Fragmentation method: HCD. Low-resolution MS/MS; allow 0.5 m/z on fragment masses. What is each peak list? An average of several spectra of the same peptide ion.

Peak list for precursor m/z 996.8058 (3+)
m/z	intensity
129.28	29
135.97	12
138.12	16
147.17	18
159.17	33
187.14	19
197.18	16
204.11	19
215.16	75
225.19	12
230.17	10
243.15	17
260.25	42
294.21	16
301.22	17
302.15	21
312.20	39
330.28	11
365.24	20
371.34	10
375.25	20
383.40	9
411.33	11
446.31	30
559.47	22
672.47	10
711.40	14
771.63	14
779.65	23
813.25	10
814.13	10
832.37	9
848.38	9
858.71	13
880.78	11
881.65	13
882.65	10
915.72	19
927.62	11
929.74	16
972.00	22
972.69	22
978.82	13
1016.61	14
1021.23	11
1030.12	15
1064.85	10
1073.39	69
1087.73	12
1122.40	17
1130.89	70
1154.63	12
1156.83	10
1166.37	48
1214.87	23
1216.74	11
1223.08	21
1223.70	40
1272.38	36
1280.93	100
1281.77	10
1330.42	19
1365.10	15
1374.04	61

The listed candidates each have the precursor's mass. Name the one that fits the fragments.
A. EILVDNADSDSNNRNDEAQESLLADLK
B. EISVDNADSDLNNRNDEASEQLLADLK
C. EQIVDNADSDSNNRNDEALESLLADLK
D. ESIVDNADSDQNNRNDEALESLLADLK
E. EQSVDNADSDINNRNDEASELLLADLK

EISVDNADSDLNNRNDEASEQLLADLK, listed as B.

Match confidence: 99%
Assigned peaks:
mz,ion
147.17,y1
260.25,y2
375.25,y3
446.31,y4
559.47,y5
672.47,y6
929.74,y8
1016.61,y9
1087.73,y10
1216.74,y11
858.71,y15^2
915.72,y16^2
972.00,y17^2
1073.39,y19^2
1130.89,y20^2
1166.37,y21^2
1223.08,y22^2
1280.93,y23^2
1330.42,y24^2
1374.04,y25^2
243.15,b2
330.28,b3
1272.38,b23^2
225.19,b2-H2O
312.20,b3-H2O
411.33,b4-H2O
711.40,b7-H2O
215.16,a2
302.15,a3